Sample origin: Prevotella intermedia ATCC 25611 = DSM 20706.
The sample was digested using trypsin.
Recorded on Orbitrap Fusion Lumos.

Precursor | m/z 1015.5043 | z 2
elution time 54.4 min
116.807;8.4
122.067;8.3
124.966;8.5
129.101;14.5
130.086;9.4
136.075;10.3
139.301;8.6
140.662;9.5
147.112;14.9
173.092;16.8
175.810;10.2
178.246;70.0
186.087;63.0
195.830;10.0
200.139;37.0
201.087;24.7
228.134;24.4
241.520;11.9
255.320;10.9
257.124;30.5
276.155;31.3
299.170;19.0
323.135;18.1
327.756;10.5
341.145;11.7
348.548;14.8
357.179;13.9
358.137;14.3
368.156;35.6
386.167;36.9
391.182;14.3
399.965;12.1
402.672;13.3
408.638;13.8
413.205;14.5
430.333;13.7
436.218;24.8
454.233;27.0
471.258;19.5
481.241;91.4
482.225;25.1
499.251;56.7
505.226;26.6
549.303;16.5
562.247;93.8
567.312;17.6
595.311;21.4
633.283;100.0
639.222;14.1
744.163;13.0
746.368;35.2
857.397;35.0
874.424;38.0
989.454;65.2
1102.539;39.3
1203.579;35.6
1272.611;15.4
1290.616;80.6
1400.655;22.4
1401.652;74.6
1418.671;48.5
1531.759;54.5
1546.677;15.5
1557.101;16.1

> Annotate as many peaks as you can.
147.112 y1+ +K | 276.155 y2+ +E | 391.182 y3+ +D | 505.226 y4+ +N | 562.247 y5+ +G | 633.283 y6+ +A | 746.368 y7+ +L | 874.424 y8+ +Q | 989.454 y9+ +D | 1102.539 y10+ +L | 1203.579 y11+ +T | 1290.616 y12+ +S | 1418.671 y13+ +Q | 1531.759 y14+ +L | 201.087 b2+ +EA | 386.167 b4+ +AN | 499.251 b5+ +L | 129.101 y1-H2O+ | 130.086 y1-NH3+ | 857.397 y8-NH3+ | 1272.611 y12-H2O+ | 1400.655 y13-H2O+ | 1401.652 y13-NH3+ | 368.156 b4-H2O+ | 481.241 b5-H2O+ | 482.225 b5-NH3+ | 595.311 b6-NH3+ | 173.092 a2+ | 471.258 a5+ | 186.087 internal AN | 200.139 internal NL-CO | 228.134 internal NL | 257.124 internal AAN | 299.170 internal ANL | 357.179 internal LDQ | 358.137 internal AGND

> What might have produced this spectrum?
* EAANLLQSTLDQLAGNDEK [very high]

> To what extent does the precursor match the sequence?
The error is -1.1 ppm, given a calculated m/z of 1015.5055.